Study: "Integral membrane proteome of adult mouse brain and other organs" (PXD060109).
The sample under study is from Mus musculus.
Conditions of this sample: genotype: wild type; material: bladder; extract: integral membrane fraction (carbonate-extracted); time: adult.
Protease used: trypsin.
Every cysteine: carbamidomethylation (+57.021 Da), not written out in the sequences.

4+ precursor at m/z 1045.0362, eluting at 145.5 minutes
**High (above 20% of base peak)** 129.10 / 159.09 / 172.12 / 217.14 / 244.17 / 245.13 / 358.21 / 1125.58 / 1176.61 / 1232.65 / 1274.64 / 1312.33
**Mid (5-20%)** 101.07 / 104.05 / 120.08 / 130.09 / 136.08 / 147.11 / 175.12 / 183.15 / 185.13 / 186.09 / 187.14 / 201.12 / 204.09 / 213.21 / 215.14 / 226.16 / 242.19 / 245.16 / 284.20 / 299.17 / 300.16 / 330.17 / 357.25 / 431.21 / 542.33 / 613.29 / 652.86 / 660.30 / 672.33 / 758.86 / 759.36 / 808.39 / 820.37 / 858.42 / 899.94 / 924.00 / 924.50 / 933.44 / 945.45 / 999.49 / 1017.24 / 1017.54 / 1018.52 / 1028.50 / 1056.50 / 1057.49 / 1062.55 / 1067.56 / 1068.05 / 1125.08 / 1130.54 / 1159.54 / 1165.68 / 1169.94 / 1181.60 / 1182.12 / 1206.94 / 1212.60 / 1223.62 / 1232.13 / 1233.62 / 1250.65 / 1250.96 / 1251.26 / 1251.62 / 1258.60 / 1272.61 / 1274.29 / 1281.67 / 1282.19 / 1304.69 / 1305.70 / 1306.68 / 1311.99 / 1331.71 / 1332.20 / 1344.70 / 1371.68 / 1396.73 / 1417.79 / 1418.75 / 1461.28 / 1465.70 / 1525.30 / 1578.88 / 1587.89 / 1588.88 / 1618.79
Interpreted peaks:
m/z 147.11: y1
m/z 244.17: y2
m/z 357.25: y3
m/z 542.33: y5
m/z 1176.61: y10
m/z 1304.69: y11
m/z 652.86: y11(2+)
m/z 1417.79: y12
m/z 1587.89: y14
m/z 924.00: y16(2+)
m/z 1067.56: y18(2+)
m/z 1125.08: y19(2+)
m/z 1232.13: y21(2+)
m/z 1281.67: y22(2+)
m/z 245.13: b2
m/z 358.21: b3
m/z 672.33: b6
m/z 1130.54: b10
m/z 758.86: b13(2+)
m/z 808.39: b14(2+)
m/z 1212.60: b31(3+)
m/z 1274.29: b33(3+)
m/z 1311.99: b34(3+)
m/z 129.10: y1-H2O
m/z 130.09: y1-NH3
m/z 226.16: y2-H2O
m/z 1223.62: y21-NH3(2+)
m/z 899.94: b16-NH3(2+)
m/z 1371.68: b24-H2O(2+)
m/z 217.14: a2
m/z 185.13: int(LA)
m/z 186.09: int(QG)
m/z 187.14: int(TI-CO)
m/z 201.12: int(VT)
m/z 215.14: int(TI)
m/z 242.19: int(LK)
m/z 284.20: int(GLL)
m/z 299.17: int(QGL)
m/z 300.16: int(LAD)
m/z 330.17: int(TID)
m/z 431.21: int(TIDT)
m/z 101.07: imm. Q
m/z 104.05: imm. M
m/z 136.08: imm. Y
m/z 159.09: imm. W
m/z 924.50: y16(2+) iso1
m/z 1125.58: y19(2+) iso1
m/z 1305.70: y11 iso1
m/z 1312.33: b34(3+) iso1
m/z 1588.88: y14 iso1
ID: MLLADQGQSWKEEVVTIDTWMQGLLKPTCLYGQLPK (prob. 99%)
PTMs: only the fixed ones
Calculated monoisotopic mass: 4176.1098 Da
Mass error: +1.4 ppm
Order taken from the database: M1-L2, A4-Q6, G7-W10, K11-E13, T16-I17, T19-W20, M21-Q22, G23-L24, P27-Y31, G32-Q33